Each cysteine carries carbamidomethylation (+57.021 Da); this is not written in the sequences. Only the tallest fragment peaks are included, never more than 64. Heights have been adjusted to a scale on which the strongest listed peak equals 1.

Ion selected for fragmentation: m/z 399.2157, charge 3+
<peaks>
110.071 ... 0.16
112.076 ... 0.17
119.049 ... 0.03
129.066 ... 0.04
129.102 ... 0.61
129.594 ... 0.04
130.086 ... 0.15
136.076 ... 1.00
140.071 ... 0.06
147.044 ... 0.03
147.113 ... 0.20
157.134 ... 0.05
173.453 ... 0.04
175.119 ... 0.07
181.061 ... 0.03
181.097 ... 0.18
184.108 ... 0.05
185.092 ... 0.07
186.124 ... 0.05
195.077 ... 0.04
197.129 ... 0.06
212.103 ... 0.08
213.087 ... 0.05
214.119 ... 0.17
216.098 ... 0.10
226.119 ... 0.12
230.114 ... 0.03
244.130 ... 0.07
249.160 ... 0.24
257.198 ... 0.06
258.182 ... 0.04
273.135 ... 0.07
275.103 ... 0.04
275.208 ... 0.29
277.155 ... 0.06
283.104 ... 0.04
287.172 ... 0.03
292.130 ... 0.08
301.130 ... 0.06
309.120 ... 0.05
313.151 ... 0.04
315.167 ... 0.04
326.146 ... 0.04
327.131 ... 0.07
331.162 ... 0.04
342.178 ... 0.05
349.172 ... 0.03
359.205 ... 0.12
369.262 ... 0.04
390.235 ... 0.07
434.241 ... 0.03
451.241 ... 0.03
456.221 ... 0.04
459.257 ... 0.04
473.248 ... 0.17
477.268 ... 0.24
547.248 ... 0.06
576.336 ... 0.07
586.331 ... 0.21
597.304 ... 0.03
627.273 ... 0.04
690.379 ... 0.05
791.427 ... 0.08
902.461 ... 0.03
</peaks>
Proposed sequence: LYQTNVSDKK (0.99)
Chemical formula: C52H86N14O18; Monoisotopic mass: 1194.6245 Da; Error: +0.7 ppm; Explained intensity: 62%; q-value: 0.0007; Taxon: Fusobacterium nucleatum; Neutral mass: 1194.625 Da
What each peak is: immonium Y at 136.076; y1-H2O at 129.102; y2 at 275.208; a2 at 249.160; y4 at 477.268; y1 at 147.113; internal NV at 214.119; y1-NH3 at 130.086; internal TN at 216.098; y7 at 791.427; internal QT-H2O at 212.103; internal YQ at 292.130; y5 at 576.336; internal DK at 244.130; y3 at 390.235; y2-H2O at 257.198; b2 at 277.155; y6 at 690.379; internal NV-CO at 186.124; y4-H2O at 459.257; internal SDK at 331.162; internal SDK-H2O at 313.151; y2-NH3^2 at 129.594; y2-NH3 at 258.182; internal TNV at 315.167; y8-NH3 at 902.461; internal QT at 230.114; y8-H2O^2 at 451.241

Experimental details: The sample was sourced from Fusobacterium nucleatum subsp. nucleatum ATCC 23726. Proteins were subjected to digestion with trypsin. The peptide ions were fragmented by HCD; the mass spectrometer was Orbitrap Fusion.